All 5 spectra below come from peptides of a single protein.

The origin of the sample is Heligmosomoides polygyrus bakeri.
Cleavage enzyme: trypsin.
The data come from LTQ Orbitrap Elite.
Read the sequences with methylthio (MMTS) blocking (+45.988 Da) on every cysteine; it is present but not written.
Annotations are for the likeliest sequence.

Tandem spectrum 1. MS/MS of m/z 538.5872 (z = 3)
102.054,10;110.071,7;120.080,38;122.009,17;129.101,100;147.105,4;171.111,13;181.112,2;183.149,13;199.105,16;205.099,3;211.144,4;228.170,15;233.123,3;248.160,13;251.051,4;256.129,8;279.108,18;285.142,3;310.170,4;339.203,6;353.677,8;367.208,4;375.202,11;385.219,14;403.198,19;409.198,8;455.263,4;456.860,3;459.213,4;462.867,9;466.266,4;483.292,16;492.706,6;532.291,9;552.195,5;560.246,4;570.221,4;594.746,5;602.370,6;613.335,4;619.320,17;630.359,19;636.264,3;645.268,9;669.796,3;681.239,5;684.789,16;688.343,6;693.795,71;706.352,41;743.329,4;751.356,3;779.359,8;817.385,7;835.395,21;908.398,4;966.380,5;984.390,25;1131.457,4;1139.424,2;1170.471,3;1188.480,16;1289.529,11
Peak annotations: 129.101 y1-H2O | 693.795 y12++ | 706.352 y6 | 120.080 F immonium | 984.390 y8 | 835.395 y7 | 630.359 b6 | 403.198 int(PTGF) | 619.320 y5 | 483.292 b5 | 1188.480 y10 | 684.789 y12-H2O++ | 228.170 b2 | 385.219 y3 | 248.160 y2 | 1289.529 y11 | 102.054 E immonium | 645.268 y11++ | 462.867 y12+++ | 532.291 y4 | 353.677 y6++ | 256.129 int(PTG) | 409.198 y7-H2O++ | 779.359 b7 | 817.385 y7-H2O | 110.071 H immonium | 688.343 y6-H2O | 602.370 a6 | 681.239 int(PTGFCE) | 552.195 int(PTGFC) | 966.380 y8-H2O | 594.746 y10++ | 743.329 y13++ | 613.335 b6-NH3 | 367.208 y3-H2O | 211.144 b2-NH3 | 908.398 b8 | 466.266 b5-NH3 | 1131.457 y9 | 205.099 int(GF) | 636.264 y11-H2O++ | 1170.471 y10-H2O
Possible identities: {"KVPTGFCESSFHTK": "almost certain"}

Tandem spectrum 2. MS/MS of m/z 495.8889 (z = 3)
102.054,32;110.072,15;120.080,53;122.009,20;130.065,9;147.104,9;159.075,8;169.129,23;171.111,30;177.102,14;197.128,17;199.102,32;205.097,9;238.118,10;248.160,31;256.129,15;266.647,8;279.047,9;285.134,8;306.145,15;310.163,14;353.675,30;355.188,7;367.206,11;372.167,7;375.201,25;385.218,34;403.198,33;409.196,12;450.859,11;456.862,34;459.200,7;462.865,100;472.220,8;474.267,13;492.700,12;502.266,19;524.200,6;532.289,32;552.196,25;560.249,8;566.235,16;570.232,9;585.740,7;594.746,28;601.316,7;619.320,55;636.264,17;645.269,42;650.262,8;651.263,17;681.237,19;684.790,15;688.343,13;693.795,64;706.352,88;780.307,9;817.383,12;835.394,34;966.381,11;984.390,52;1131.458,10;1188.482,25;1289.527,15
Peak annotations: 462.865 y12+++ | 706.352 y6 | 693.795 y12++ | 619.320 y5 | 120.080 F immonium | 984.390 y8 | 645.269 y11++ | 385.218 y3 | 835.394 y7 | 403.198 int(PTGF) | 532.289 y4 | 102.054 E immonium | 248.160 y2 | 594.746 y10++ | 1188.482 y10 | 552.196 int(PTGFC) | 502.266 b5 | 681.237 int(PTGFCE) | 197.128 b2 | 636.264 y11-H2O++ | 651.263 b6 | 566.235 y9++ | 684.790 y12-H2O++ | 1289.527 y11 | 256.129 int(PTG) | 306.145 int(TGF) | 110.072 H immonium | 177.102 int(GF-CO) | 310.163 y5++ | 688.343 y6-H2O | 409.196 y7-H2O++ | 817.383 y7-H2O | 492.700 y8++ | 367.206 y3-H2O | 966.381 y8-H2O | 1131.458 y9 | 238.118 int(PTG-H2O) | 279.047 int(CE) | 205.097 int(GF) | 780.307 b7 | 285.134 int(FH) | 266.647 y4++ | 159.075 int(TG) | 585.740 y10-H2O++ | 372.167 int(SFH) | 459.200 int(SSFH)
Possible identities: {"VPTGFCESSFHTK": "almost certain"}

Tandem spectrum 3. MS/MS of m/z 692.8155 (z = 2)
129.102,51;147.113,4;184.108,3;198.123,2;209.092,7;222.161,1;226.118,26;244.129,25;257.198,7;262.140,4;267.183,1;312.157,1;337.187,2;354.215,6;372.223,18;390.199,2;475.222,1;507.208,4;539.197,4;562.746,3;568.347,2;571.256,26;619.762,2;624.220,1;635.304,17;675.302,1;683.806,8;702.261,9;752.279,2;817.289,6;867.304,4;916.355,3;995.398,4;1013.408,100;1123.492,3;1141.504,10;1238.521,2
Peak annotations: 1013.408 y8 | 129.102 y1-H2O | 571.256 y9++ | 226.118 b2-H2O | 244.129 b2 | 372.223 b3 | 635.304 y10++ | 1141.504 y9 | 702.261 y5 | 683.806 p-H2O++ | 257.198 int(KK) | 354.215 b3-H2O | 817.289 y6 | 539.197 y4 | 507.208 y8++ | 262.140 y2 | 995.398 y8-H2O | 147.113 y1 | 916.355 y7 | 1123.492 b9 | 562.746 y9-NH3++ | 1238.521 b10 | 390.199 y3 | 619.762 b10++ | 568.347 b5 | 752.279 int(PVDYCQ) | 312.157 int(PVD) | 475.222 int(PVDY) | 624.220 int(PVDYC)
Possible identities: {"DKKPVDYCQDK": "almost certain"}

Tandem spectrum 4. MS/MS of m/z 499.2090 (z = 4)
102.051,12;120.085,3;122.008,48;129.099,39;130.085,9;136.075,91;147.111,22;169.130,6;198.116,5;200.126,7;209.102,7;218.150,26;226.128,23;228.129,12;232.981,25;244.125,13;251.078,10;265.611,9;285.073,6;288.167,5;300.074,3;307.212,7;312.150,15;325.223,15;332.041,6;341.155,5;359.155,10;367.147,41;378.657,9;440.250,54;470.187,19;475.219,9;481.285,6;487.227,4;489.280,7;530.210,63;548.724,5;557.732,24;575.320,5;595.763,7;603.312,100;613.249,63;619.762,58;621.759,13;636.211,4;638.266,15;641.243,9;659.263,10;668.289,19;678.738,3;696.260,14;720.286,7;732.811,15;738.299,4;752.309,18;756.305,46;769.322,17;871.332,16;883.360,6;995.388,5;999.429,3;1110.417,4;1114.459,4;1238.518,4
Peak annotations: 603.312 b5 | 136.075 Y immonium | 530.210 y4 | 613.249 y10-NH3++ | 619.762 b10++ | 440.250 b4 | 756.305 y6 | 367.147 y3 | 218.150 y2 | 557.732 y9++ | 147.111 y1 | 668.289 b11++ | 752.309 b6 | 871.332 y7 | 732.811 b12++ | 325.223 b3 | 696.260 y11++ | 621.759 y10++ | 359.155 int(DKD) | 130.085 y1-NH3 | 265.611 y4++ | 378.657 y6++ | 475.219 int(PVDY) | 641.243 y5-H2O | 307.212 b3-H2O | 575.320 a5 | 995.388 b8 | 548.724 y9-H2O++ | 1114.459 y9 | 738.299 y6-H2O | 1238.518 b10 | 999.429 y8
Possible identities: {"KPVDYCQDKDPEYCAK": "almost certain"}

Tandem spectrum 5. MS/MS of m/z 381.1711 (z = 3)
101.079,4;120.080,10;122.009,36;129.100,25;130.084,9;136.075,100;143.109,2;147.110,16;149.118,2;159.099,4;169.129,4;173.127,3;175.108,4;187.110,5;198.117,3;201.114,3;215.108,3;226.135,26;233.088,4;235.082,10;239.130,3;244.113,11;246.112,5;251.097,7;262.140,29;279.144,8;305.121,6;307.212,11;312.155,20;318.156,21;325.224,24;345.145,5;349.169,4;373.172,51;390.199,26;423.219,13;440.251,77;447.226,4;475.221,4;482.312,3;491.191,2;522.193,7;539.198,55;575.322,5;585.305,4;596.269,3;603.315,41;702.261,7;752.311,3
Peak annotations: 136.075 Y immonium | 440.251 b4 | 539.198 y4 | 373.172 y3-NH3 | 603.315 b5 | 262.140 y2 | 390.199 y3 | 325.224 b3 | 312.155 int(PVD) | 307.212 b3-H2O | 130.084 y1-NH3 | 702.261 y5 | 575.322 a5 | 475.221 int(PVDY) | 585.305 b5-H2O | 752.311 b6
Possible identities: {"KPVDYCQDK": "almost certain"}

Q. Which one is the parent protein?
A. ShKT domain-containing protein (HPBE_LOCUS25670, A0A183GSK1).

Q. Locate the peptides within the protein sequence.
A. DKKPVDYCQDK (23-33), KPVDYCQDK (25-33), KPVDYCQDKDPEYCAK (25-40), KVPTGFCESSFHTK (41-54), VPTGFCESSFHTK (42-54).

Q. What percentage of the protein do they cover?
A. 32 of 131 residues covered (24%).